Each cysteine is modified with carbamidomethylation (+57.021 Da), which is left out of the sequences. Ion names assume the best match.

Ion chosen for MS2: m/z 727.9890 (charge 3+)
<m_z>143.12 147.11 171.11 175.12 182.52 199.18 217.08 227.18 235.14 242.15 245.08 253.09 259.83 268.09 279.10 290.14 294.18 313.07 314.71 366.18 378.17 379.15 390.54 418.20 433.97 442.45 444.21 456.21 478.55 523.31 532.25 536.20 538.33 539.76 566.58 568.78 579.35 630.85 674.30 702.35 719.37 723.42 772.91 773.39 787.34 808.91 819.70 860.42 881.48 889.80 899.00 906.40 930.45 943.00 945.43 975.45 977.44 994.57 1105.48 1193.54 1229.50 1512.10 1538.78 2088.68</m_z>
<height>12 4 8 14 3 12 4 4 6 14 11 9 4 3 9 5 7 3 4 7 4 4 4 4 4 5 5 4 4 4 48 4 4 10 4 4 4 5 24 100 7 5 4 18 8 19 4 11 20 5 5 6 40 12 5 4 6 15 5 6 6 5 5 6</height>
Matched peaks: a2 = 143.12 | b2 = 171.11 | y1 = 175.12 | internal AGL = 242.15 | y2 = 290.14 | internal VYD = 378.17 | y3 = 418.20 | y4 = 532.25 | internal YDEQ = 536.20 | y6 = 702.35 | y7 = 773.39 | y8 = 860.42 | b9-H2O = 945.43 | y9 = 975.45
Ranking:
- AVYDEQGTVDEDSAGLNQDR 90%
Elemental formula: C88H136N26O39
Theoretical neutral mass: 2180.9458 Da
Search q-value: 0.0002
Source protein: DnaJ homolog subfamily C member 9 (Dnajc9, Q91WN1)
Residues: 76-95
Species: Mus musculus
Neutral mass: 2180.945 Da

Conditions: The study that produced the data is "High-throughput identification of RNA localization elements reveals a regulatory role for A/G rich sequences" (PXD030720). Species: Mus musculus. Recorded for this sample: material: RNA pull-down eluate from differentiated neuronal cell lysate; extract: desthiobiotinylated RNA affinity purification. Protein digestion was performed with trypsin. These spectra were measured on Q Exactive HF. Charge deconvolution was applied to those fragments whose charge was readable.